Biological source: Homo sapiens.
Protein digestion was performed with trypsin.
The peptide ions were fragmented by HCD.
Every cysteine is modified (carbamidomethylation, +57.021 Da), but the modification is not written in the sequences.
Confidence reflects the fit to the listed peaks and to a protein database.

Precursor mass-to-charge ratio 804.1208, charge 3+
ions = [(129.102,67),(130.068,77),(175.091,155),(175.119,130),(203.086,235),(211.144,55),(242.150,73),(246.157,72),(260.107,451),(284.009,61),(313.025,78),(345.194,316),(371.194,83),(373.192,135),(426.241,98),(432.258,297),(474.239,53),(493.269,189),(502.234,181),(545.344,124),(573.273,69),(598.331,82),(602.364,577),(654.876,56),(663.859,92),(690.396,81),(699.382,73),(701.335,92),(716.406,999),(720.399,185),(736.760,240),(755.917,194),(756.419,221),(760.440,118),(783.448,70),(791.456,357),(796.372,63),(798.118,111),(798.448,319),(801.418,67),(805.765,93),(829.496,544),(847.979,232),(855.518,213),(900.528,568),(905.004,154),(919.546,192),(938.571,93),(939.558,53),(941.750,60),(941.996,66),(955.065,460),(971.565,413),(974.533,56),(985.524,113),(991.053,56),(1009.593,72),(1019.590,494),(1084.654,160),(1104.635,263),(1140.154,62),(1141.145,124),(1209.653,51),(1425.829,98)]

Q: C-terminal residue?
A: R, that is, arginine.

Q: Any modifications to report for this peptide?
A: No reportable modification.

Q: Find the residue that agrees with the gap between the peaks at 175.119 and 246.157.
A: Observed difference: 71.038. Matching residue: alanine (A). Residue mass: 71.037.

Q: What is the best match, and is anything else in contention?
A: MAGLEAQKRPLMLAALNGLSVAR
Confidence in the match: 99%
Other possibilities: none

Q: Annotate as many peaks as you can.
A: 175.091 is a2+, 175.119 is y1+, 203.086 is b2+, 211.144 is int PL, 242.150 is int AGL, 246.157 is y2+, 260.107 is b3+, 345.194 is a4+, 371.194 is int AGLE, 373.192 is b4+, 432.258 is y4+, 474.239 is a5+, 493.269 is b9++, 502.234 is b5+, 545.344 is y5+, 573.273 is b6+, 598.331 is b11++, 602.364 is y6+, 663.859 is b12++, 699.382 is y7-NH3+, 701.335 is b7+, 716.406 is y7+, 720.399 is b13++, 736.760 is y21+++, 755.917 is b14++, 756.419 is b14++ M+1, 760.440 is y22+++, 798.118 is p-H2O+++, 798.448 is p-NH3+++, 829.496 is y8+, 847.979 is b16++, 855.518 is y16++, 900.528 is y9+, 905.004 is b17++, 919.546 is y17++, 955.065 is y18++, 971.565 is y10+, 985.524 is b9+, 1019.590 is y19++, 1084.654 is y11+, 1104.635 is y21++, 1140.154 is y22++, 1425.829 is y14+